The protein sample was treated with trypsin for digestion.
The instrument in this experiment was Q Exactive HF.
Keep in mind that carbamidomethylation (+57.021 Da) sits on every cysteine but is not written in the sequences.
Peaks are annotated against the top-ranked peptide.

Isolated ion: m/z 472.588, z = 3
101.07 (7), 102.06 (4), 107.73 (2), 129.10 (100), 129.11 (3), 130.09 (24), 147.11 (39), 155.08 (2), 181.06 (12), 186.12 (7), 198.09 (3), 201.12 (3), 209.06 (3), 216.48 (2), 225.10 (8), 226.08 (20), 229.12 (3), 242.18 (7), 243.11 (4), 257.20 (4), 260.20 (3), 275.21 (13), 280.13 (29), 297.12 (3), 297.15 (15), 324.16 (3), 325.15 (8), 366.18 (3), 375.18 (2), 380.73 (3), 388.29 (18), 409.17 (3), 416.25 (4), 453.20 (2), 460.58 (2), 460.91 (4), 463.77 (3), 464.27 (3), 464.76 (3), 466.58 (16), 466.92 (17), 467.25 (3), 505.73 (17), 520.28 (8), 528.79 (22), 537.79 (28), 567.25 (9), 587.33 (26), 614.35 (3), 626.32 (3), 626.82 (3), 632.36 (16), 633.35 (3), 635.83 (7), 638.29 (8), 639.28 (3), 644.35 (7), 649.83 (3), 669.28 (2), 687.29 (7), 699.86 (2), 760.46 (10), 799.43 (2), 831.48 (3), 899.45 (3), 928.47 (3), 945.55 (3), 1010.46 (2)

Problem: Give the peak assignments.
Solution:
- 147.11: y1 +K
- 275.21: y2 +K
- 388.29: y3 +I
- 632.36: y5 +ED
- 760.46: y6 +K
- 380.73: y6++
- 831.48: y7 +A
- 416.25: y7++
- 945.55: y8 +N
- 537.79: y9++ +E
- 587.33: y10++ +V
- 644.35: y11++ +N
- 243.11: b2 +QN
- 129.10: y1-H2O
- 130.09: y1-NH3
- 257.20: y2-H2O
- 614.35: y5-H2O
- 464.27: y8-H2O++
- 464.76: y8-NH3++
- 528.79: y9-H2O++
- 635.83: y11-NH3++
- 225.10: b2-H2O
- 226.08: b2-NH3
- 324.16: b3-H2O
- 325.15: b3-NH3
- 453.20: b4-H2O
- 567.25: b5-H2O
- 638.29: b6-H2O
- 639.28: b6-NH3
- 1010.46: b9-H2O
- 505.73: b9-H2O++
- 626.32: b11-H2O++
- 626.82: b11-NH3++
- 101.07: a1
- 466.58: precursor-H2O+++
- 466.92: precursor-NH3+++
- 201.12: VE-CO internal
- 229.12: VE internal
- 242.18: IK internal
- 102.06: immonium E

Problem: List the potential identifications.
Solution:
1. QNVENAKEDIKK, 99%

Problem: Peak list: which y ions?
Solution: y1, y2, y3, y5, y6, y7, y8, y9, y10 and y11.

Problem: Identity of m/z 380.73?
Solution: Peak at m/z 380.73, assigned y6++: the last 6 residues (KEDIKK), charge 2+.

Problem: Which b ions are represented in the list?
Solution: b2.

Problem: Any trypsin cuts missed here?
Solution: 2 in total, after K7 and K11.